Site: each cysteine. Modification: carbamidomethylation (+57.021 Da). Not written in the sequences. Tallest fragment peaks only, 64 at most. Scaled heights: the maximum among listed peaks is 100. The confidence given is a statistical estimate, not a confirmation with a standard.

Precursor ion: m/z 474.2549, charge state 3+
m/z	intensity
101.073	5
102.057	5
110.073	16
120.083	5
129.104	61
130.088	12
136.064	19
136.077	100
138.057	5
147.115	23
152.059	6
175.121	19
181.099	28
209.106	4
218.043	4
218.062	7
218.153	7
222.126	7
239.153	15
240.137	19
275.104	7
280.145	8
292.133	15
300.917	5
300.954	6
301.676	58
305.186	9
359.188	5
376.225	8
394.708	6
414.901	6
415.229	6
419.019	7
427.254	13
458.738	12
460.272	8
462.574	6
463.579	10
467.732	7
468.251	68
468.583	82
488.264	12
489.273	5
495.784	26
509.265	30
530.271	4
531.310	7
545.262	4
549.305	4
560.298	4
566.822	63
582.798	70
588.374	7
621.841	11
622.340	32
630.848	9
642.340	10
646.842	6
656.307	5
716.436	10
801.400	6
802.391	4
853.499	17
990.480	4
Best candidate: QKFTQADGRVDR
Est. probability: 0.99
Modified residues: none
Formula: C59H97N21O20
Precursor error: +14.8 ppm
Intensity explained: 38%
Bond coverage: 8 of 11
Neutral mass: 1419.743 Da
Order not shown by the fragments: G8-D11
Fragment ions:
ion	m/z
prec-NH3+++	468.58
y10++	582.80
prec-H2O+++	468.25
y5++	301.68
y9++	509.27
b2-NH3	240.14
y1	175.12
b2-H2O	239.15
y8++	458.74
y7++	394.71
y11++	646.84
b7-H2O	801.40
a1	101.07
y6++	359.19
imm. F	120.08
b7-NH3	802.39

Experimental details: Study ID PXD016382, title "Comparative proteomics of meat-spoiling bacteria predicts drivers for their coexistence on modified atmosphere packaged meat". Conditions of this sample: material: bacterial cells; medium: meat simulation medium; time: exponential growth phase. Proteins were cut into peptides with trypsin. Note that the data were acquired on Q Exactive HF-X with HCD fragmentation.